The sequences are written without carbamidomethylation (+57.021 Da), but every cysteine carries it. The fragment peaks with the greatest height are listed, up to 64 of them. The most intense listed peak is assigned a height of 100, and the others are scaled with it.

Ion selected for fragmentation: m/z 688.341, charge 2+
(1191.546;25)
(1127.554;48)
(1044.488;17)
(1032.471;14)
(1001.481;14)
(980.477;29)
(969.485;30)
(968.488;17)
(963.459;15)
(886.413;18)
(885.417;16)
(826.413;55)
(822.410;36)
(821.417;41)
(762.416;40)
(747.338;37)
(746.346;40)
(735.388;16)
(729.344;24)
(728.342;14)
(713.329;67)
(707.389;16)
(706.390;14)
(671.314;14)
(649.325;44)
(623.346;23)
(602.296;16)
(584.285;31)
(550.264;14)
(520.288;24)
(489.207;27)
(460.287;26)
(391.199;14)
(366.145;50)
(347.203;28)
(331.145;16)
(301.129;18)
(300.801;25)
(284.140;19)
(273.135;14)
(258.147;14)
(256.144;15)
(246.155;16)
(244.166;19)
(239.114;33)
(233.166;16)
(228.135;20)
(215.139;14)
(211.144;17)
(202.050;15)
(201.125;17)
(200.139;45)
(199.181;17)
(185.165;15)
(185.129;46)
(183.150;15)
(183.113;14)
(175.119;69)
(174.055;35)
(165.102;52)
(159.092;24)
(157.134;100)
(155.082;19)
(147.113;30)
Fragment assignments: {"y1": 175.119, "y4": 584.285, "y5": 713.329, "y6": 826.413, "y7": 1044.488, "y8": 1191.546, "b2": 185.129, "b4": 550.264, "y4-CH4SO": 520.288, "y6-CH4SO": 762.416, "y8-CH4SO": 1127.554, "a2": 157.134, "imm(W)": 159.092}
Leading candidate: AIFW[+31.9898]IEYVM[+15.9949]R - 90%
Modifications: dioxidation on W4 and oxidation on M9
Formula: C65H94N14O17S
Explained intensity: 32%
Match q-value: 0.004
Taxon: Rattus norvegicus
Measured neutral mass: 1374.667 Da
Residues whose order the peaks leave open: A1-I2, Y7-M9

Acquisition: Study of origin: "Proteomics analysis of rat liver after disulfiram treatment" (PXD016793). The sample is from Rattus norvegicus. Conditions of this sample: strain: Sprague-Dawley; material: liver; treatment: disulfiram; dose: 100 mg/kg body weight; medium: standard diet; time: 12 weeks. Protein cleavage by trypsin. Which instrument and fragmentation? Q Exactive and HCD.